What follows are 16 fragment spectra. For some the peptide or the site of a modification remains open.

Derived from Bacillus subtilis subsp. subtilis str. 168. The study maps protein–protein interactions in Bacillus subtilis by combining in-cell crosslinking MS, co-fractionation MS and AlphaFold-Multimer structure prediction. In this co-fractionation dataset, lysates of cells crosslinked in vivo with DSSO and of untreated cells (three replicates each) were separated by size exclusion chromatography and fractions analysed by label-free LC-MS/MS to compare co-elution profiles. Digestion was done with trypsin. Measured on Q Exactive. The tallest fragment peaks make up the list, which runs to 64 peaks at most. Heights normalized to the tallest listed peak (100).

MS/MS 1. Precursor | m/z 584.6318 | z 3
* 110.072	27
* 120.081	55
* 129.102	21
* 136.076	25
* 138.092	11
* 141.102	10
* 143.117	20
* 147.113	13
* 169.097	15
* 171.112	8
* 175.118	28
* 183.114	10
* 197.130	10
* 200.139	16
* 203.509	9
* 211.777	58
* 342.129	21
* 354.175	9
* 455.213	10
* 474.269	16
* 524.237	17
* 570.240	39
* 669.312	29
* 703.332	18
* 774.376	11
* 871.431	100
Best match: PDEIDVVIPANDDAIR [near certain]
Ion assignments:
141.102 int PA-CO
169.097 int PA
175.118 y_1+
342.129 b_3+
455.213 b_4+
474.269 y_4+
570.240 b_5+
669.312 b_6+
703.332 y_6+
774.376 y_7+
871.431 y_8+

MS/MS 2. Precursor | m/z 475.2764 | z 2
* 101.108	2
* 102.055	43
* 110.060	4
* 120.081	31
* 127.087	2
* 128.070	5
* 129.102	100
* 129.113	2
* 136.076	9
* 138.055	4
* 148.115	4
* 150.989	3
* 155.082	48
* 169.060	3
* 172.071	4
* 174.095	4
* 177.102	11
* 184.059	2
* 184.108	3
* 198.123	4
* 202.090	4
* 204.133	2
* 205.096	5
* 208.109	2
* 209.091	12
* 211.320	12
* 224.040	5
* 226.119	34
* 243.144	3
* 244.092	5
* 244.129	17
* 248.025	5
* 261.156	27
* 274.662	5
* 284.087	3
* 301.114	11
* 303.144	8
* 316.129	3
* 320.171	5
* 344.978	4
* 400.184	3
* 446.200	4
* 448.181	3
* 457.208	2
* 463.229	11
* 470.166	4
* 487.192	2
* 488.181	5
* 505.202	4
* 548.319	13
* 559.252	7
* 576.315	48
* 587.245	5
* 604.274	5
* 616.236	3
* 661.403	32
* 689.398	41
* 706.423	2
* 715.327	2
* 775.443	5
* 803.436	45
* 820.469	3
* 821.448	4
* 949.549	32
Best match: YRE[Methyl]LINK [very likely]
Ion assignments:
101.108 imm(K)
129.102 y_1-H2O+
129.113 imm(R)
136.076 imm(Y)
243.144 y_2-H2O+
244.129 y_2-NH3+
261.156 y_2+
303.144 b_2-NH3+
320.171 b_2+
446.200 b_3-NH3+
463.229 b_3+
548.319 a_4+
576.315 b_4+
661.403 a_5+
689.398 b_5+
775.443 a_6+
803.436 b_6+
949.549 parent+

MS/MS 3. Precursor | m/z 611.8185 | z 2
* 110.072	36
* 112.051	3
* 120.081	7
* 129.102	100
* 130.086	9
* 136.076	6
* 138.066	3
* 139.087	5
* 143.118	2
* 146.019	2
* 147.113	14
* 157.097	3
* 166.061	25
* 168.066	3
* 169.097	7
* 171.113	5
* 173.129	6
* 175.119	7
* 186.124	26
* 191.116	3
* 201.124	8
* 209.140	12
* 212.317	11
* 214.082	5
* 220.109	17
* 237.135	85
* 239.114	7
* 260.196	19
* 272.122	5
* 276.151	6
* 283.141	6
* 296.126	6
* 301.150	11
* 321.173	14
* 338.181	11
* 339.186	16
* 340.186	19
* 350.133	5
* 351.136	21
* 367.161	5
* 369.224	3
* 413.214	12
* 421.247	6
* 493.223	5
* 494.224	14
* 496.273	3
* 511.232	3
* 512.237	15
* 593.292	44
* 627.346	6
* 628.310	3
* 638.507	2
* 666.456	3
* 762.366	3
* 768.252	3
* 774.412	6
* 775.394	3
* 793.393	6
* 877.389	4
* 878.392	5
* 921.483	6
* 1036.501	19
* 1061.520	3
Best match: GKDFFTLHEK via the M+1 peak [near certain]
Ion assignments:
110.072 imm(H)
120.081 imm(F)
129.102 y_1-H2O+
130.086 y_1-NH3+
147.113 y_1+
169.097 b_2-NH3+
186.124 b_2+
276.151 y_2+
283.141 b_3-H2O+
301.150 b_3+
413.214 y_3+
627.346 y_5+
774.412 y_6+
921.483 y_7+
1036.501 y_8+

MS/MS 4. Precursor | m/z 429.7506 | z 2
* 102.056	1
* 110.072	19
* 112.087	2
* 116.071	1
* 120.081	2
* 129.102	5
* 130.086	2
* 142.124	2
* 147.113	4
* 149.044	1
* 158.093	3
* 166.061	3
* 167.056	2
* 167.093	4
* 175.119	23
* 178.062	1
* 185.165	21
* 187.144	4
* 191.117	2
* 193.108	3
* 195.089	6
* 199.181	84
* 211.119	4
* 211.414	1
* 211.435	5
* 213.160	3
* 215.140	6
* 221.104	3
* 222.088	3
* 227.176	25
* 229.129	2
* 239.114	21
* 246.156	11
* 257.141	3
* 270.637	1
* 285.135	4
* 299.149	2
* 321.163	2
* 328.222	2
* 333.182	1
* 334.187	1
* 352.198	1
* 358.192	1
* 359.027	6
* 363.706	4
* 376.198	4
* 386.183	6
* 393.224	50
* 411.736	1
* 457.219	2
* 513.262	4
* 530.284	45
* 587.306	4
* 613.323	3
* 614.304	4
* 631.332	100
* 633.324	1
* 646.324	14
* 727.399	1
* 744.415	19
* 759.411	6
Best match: LLTHFAR via the M+1 peak [very likely]
Ion assignments:
110.072 imm(H)
112.087 imm(R-NH3)
120.081 imm(F)
158.093 y_1-NH3+
175.119 y_1+
187.144 int LT-CO
199.181 a_2+
211.119 int TH-CO
215.140 int LT
221.104 int TH-H2O
227.176 b_2+
229.129 y_2-NH3+
239.114 int TH
246.156 y_2+
257.141 int HF-CO
285.135 int HF
328.222 b_3+
334.187 int LTH-H2O
352.198 int LTH
363.706 y_6-H2O++
376.198 y_3-NH3+
386.183 int THF
393.224 y_3+
457.219 int THFA
513.262 y_4-NH3+
530.284 y_4+
613.323 y_5-H2O+
614.304 y_5-NH3+
631.332 y_5+
744.415 y_6+

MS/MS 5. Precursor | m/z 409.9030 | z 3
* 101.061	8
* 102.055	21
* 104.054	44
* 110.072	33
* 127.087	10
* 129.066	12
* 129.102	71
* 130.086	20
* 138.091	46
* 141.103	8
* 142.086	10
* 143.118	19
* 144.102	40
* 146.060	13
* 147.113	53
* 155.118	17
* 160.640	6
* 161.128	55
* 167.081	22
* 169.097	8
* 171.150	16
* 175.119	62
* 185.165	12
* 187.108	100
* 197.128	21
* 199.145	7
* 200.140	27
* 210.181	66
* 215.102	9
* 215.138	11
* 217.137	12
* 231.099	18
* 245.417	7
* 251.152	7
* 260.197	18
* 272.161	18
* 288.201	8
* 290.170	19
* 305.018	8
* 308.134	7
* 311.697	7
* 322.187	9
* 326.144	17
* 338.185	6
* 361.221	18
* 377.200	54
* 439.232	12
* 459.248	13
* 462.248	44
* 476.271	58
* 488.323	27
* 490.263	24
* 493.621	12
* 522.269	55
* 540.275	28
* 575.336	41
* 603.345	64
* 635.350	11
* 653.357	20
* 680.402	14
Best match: TSHITIVVSE[Methyl]K [very likely]
Ion assignments:
110.072 imm(H)
129.102 y_1-H2O+
130.086 y_1-NH3+
147.113 y_1+
272.161 y_2-H2O+
290.170 y_2+
308.134 b_3-H2O+
326.144 b_3+
377.200 y_3+
439.232 b_4+
459.248 y_4-NH3+
476.271 y_4+
522.269 b_5-H2O+
540.275 b_5+
575.336 y_5+
635.350 b_6-H2O+
653.357 b_6+

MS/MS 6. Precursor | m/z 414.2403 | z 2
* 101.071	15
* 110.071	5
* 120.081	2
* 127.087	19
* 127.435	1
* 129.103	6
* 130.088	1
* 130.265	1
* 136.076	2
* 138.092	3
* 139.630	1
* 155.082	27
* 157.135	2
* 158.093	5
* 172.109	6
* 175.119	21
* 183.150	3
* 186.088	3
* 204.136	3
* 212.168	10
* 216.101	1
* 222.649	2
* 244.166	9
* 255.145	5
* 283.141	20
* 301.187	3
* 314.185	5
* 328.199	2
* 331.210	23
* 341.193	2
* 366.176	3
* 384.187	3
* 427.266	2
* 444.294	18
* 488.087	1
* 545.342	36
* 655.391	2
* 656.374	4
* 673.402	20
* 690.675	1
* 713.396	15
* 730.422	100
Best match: PGQTIGVR [near certain]
Ion assignments:
101.071 imm(Q)
127.087 a_2+
155.082 b_2+
158.093 y_1-NH3+
175.119 y_1+
186.088 int GQ
222.649 y_4++
255.145 a_3+
283.141 b_3+
314.185 y_3-NH3+
328.199 y_6-H2O++
331.210 y_3+
366.176 b_4-H2O+
384.187 b_4+
427.266 y_4-NH3+
444.294 y_4+
545.342 y_5+
655.391 y_6-H2O+
656.374 y_6-NH3+
673.402 y_6+
713.396 y_7-NH3+
730.422 y_7+

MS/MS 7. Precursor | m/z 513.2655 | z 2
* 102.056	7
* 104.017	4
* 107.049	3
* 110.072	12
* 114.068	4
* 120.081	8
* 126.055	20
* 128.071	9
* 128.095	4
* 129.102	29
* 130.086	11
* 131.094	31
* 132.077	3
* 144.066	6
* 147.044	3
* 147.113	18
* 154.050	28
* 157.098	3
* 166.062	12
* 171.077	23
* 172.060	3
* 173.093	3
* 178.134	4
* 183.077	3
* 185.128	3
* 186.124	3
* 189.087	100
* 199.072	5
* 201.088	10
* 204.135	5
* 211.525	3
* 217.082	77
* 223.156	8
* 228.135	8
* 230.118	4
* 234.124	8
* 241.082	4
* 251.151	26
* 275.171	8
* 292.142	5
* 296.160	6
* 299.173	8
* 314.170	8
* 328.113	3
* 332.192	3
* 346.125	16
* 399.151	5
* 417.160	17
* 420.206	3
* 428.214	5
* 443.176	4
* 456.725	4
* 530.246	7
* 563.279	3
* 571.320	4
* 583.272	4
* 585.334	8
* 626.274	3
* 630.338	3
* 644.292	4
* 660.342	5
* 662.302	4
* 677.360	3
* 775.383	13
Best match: LHLE[Methyl]EDAGK [long shot] or LHLEE[Methyl]DAGK [long shot] or LHLEED[Methyl]AGK [long shot]
These differ only in where the modification sits.
Ion assignments (top candidate):
102.056 imm(E)
110.072 imm(H)
129.102 y_1-H2O+
130.086 y_1-NH3+
147.113 y_1+
186.124 y_2-H2O+
204.135 y_2+
223.156 a_2+
251.151 b_2+
275.171 y_3+
456.725 y_8++
644.292 y_6-H2O+
662.302 y_6+
775.383 y_7+

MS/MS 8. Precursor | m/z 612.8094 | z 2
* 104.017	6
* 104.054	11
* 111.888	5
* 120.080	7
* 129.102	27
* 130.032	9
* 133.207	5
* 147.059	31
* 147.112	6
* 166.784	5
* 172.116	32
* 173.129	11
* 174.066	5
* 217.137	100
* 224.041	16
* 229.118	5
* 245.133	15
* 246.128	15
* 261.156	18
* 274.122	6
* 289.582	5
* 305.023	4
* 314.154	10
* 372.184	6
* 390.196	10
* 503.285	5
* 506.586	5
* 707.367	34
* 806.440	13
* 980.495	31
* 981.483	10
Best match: MIC[+71.0371]VGFLEGGK [very likely]
Ion assignments:
104.054 imm(M)
120.080 imm(F)
129.102 y_1-H2O+
147.112 y_1+
217.137 a_2+
245.133 b_2+
246.128 int C[+71.0371]V-CO
261.156 y_3+
274.122 int C[+71.0371]V
372.184 y_4-H2O+
390.196 y_4+
503.285 y_5+
707.367 y_7+
806.440 y_8+
980.495 y_9+

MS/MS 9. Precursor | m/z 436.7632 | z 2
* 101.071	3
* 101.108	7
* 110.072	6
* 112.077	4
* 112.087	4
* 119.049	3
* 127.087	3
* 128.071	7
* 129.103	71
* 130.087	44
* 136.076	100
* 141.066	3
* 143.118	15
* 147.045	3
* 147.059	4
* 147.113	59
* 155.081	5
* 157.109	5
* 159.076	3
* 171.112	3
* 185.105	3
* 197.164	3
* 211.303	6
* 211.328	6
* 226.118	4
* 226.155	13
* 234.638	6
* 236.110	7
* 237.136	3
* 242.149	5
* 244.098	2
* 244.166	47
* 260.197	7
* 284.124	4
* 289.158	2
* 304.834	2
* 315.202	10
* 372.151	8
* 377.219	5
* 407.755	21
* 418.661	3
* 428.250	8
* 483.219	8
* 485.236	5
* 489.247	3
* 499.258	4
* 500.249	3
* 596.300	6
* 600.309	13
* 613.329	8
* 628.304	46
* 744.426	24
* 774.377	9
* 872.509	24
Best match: KNEQLLK [toss-up] or KNE[Methyl]NLIK [long shot]
More than one sequence is compatible with the scan.
Ion assignments (top candidate):
101.071 imm(Q)
101.108 a_1+
129.103 y_1-H2O+
130.087 y_1-NH3+
147.113 y_1+
226.118 b_2-NH3+
260.197 y_2+
372.151 int NEQ
428.250 parent-NH3++
483.219 b_4-NH3+
485.236 int NEQL
500.249 b_4+
596.300 b_5-NH3+
613.329 b_5+
744.426 y_6+

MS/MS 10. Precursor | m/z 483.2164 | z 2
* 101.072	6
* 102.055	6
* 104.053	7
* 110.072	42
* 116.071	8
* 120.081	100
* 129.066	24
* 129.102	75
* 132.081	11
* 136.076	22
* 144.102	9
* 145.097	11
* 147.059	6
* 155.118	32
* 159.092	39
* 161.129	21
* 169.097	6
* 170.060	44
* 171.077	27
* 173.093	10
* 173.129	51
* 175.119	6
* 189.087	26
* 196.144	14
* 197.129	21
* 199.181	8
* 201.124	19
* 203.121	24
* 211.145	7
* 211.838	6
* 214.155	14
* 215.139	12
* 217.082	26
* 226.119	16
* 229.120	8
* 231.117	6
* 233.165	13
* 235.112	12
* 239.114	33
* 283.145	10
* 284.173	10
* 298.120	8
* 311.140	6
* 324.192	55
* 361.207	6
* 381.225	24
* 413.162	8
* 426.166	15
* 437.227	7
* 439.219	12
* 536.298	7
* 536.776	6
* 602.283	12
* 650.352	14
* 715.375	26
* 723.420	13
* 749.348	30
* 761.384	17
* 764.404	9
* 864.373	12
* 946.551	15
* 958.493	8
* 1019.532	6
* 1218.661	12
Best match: unidentified

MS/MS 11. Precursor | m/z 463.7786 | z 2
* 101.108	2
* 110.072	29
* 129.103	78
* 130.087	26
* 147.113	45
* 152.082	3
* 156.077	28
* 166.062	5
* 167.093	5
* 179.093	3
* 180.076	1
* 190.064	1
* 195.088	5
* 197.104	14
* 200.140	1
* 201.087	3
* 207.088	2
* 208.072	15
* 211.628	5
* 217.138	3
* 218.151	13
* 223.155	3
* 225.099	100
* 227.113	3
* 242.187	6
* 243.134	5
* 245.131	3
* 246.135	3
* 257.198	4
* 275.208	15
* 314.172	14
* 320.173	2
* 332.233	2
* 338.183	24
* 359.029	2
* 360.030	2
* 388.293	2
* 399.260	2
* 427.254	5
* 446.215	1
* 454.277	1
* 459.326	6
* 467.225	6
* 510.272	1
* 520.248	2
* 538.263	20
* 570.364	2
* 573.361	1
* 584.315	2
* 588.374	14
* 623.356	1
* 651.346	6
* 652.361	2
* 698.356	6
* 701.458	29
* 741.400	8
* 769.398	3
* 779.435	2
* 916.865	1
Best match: SHIEALKK via the M+1 peak [near certain]
Ion assignments:
101.108 imm(K)
110.072 imm(H)
129.103 y_1-H2O+
130.087 y_1-NH3+
147.113 y_1+
197.104 a_2+
201.087 int EA
207.088 b_2-H2O+
225.099 b_2+
242.187 int LK
243.134 int IE
257.198 y_2-H2O+
275.208 y_2+
314.172 int IEA
320.173 b_3-H2O+
338.183 b_3+
388.293 y_3+
427.254 int IEAL
454.277 parent-H2O++
459.326 y_4+
467.225 b_4+
520.248 b_5-H2O+
538.263 b_5+
570.364 y_5-H2O+
588.374 y_5+
623.356 a_6+
651.346 b_6+
701.458 y_6+

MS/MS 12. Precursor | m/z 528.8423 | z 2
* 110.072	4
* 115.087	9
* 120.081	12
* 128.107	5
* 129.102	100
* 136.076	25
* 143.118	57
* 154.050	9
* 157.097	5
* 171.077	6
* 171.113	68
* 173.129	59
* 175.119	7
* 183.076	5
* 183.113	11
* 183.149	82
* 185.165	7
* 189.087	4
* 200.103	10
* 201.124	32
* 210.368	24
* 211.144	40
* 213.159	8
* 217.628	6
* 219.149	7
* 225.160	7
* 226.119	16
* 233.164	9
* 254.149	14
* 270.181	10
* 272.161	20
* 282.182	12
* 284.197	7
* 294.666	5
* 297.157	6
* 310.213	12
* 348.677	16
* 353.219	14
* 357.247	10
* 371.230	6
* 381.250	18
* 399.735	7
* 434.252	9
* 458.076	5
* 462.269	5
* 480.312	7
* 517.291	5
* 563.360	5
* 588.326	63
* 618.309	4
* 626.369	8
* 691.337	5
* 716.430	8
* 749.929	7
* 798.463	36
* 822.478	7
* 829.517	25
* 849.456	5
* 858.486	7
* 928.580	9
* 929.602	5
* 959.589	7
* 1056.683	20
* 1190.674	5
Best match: KVLLESVLR [likely]
Ion assignments:
175.119 y_1+
211.144 b_2-NH3+
716.430 y_6+
829.517 y_7+
928.580 y_8+
1056.683 parent+

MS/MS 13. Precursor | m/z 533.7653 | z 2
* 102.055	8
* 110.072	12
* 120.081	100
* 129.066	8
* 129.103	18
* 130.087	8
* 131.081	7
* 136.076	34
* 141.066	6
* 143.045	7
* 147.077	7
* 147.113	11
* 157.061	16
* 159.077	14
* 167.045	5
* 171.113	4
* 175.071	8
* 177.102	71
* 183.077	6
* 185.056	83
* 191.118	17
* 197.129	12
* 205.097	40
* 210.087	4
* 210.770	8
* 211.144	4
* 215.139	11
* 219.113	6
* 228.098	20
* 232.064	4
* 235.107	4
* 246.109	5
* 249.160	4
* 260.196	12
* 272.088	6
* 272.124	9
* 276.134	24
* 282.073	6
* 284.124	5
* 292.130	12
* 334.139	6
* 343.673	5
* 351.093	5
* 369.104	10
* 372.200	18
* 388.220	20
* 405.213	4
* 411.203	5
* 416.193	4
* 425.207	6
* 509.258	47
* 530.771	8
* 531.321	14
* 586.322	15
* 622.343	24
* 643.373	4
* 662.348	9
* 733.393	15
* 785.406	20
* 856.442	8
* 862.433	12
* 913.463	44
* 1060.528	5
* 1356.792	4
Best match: GFEAMGAE[Methyl]IK [very likely]
Ion assignments:
102.055 imm(E)
120.081 imm(F)
129.103 y_1-H2O+
130.087 y_1-NH3+
147.113 y_1+
177.102 a_2+
205.097 b_2+
260.196 y_2+
272.124 int GAE[Methyl]
334.139 b_3+
531.321 y_5+
662.348 y_6+
733.393 y_7+
862.433 y_8+

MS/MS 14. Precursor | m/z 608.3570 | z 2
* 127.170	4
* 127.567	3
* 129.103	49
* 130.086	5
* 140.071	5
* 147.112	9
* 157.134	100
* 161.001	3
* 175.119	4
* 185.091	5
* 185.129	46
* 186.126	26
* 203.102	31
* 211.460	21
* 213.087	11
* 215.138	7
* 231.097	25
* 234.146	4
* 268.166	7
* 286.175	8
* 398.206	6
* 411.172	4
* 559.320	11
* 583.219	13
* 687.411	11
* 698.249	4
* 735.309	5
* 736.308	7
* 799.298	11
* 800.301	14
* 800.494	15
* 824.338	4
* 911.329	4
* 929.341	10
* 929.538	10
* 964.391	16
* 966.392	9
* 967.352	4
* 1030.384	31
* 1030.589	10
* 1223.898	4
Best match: GKTEIKQE[Methyl]LR [very likely]
Ion assignments:
175.119 y_1+
186.126 b_2+
398.206 b_4-H2O+
559.320 y_4+
687.411 y_5+
800.494 y_6+
929.538 y_7+
1030.589 y_8+

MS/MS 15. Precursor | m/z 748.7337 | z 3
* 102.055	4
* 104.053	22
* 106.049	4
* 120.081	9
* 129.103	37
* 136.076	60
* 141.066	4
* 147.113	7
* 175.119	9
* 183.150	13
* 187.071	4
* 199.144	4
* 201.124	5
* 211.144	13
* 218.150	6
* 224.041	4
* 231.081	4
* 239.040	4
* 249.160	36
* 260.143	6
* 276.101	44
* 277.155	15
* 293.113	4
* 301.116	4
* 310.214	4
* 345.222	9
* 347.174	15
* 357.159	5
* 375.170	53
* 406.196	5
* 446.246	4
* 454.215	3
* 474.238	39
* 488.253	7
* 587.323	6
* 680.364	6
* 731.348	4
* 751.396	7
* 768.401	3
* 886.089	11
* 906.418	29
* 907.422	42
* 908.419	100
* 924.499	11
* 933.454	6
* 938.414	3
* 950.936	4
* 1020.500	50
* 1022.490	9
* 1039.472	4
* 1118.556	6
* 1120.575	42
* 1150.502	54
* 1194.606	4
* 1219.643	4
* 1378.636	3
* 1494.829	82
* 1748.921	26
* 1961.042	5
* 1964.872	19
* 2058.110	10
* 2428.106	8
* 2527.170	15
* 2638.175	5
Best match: GEPLVTLYANRE[Methyl]NVDEVIAK [long shot] or GEPLVTLYANRENVDE[Methyl]VIAK [long shot] or GEPLVTLYANR[Methyl]ENVDEVIAK [long shot] or GEPLVTLYANRENVD[Methyl]EVIAK [long shot]
These differ only in where the modification sits.
Ion assignments (top candidate):
102.055 imm(E)
129.103 y_1-H2O+
136.076 imm(Y)
147.113 y_1+
187.071 b_2+
201.124 y_2-NH3+
218.150 y_2+
924.499 y_16++
1748.921 y_15+
2058.110 y_18+

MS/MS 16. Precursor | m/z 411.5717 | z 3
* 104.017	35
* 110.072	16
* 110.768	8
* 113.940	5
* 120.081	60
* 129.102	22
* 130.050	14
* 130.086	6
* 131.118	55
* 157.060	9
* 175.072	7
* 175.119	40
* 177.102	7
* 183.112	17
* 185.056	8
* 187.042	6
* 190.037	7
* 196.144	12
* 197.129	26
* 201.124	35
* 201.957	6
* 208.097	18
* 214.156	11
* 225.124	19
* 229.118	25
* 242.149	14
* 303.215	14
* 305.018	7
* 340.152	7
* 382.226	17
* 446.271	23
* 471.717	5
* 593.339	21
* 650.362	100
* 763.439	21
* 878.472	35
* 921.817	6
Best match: LQLDLGFE[Methyl]KR [very likely]
Ion assignments:
120.081 imm(F)
175.119 y_1+
201.124 int LD-CO
214.156 a_2+
225.124 b_2-NH3+
229.118 int LD
242.149 b_2+
303.215 y_2+
382.226 y_6++
446.271 y_3+
593.339 y_4+
650.362 y_5+
763.439 y_6+
878.472 y_7+